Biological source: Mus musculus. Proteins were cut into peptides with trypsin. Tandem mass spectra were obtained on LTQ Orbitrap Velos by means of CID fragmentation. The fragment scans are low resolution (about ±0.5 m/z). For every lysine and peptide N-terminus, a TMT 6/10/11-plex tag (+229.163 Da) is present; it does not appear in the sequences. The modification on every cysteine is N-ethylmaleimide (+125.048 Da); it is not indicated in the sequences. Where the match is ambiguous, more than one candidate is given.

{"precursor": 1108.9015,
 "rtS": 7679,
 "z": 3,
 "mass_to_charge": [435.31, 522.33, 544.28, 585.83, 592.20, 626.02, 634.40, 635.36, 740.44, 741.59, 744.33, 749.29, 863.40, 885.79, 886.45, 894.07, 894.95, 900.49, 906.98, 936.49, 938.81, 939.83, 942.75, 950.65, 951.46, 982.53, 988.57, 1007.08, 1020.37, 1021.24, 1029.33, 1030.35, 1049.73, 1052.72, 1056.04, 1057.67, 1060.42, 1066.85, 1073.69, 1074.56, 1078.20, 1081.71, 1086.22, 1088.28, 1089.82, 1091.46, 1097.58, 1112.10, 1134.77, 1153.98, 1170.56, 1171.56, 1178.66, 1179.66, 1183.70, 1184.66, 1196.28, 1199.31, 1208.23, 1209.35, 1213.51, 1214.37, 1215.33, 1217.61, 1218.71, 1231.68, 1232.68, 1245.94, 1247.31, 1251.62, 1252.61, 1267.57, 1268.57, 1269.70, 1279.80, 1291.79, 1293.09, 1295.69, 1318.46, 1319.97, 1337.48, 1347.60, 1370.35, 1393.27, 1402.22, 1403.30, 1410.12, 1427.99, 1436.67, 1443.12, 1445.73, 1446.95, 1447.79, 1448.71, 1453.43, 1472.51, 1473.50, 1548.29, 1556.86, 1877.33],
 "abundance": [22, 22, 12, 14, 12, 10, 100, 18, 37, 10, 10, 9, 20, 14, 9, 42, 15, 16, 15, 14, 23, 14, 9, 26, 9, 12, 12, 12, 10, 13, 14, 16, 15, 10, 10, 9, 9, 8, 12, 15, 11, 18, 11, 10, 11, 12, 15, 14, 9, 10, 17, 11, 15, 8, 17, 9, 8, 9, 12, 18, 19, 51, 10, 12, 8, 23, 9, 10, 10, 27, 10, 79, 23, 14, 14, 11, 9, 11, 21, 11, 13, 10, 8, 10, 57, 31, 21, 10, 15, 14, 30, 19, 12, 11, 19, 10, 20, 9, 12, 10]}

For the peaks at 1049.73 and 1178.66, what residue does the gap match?
Gap 128.93: glutamate (E), residue mass 129.04.

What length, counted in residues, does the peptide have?
The peptide is 27 residues long.

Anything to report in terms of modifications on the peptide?
No, none.

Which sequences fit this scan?
NSLPVPVLETYNSCDAPPPLNNLSPYR
Conf.: almost certain

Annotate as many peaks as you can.
y3 = 435.31, y4 = 522.33, y6 = 749.29, y7 = 863.40, y9 = 1073.69, y10 = 1170.56, y11 = 1267.57, y11^2 = 634.40, y22^2 = 1293.09, b3 = 544.28, b5 = 740.44, b8 = 1049.73, b9 = 1178.66, b12 = 1556.86, b17^2 = 1078.20, b20^2 = 1231.68, b23^2 = 1402.22, b24^2 = 1445.73, b7 or b14^2 = 936.49, b10 or b21-H2O^2 = 1279.80, b5 13C = 741.59, y10 13C = 1171.56, b9 13C = 1179.66, y11 13C = 1268.57

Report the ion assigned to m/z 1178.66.
That's b9 at m/z 1178.66, in other words the first 9 residues (NSLPVPVLE), charge 1+.

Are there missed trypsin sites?
Zero missed sites.

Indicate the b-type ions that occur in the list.
b3, b5, b8, b9, b12, b17, b20, b23 and b24.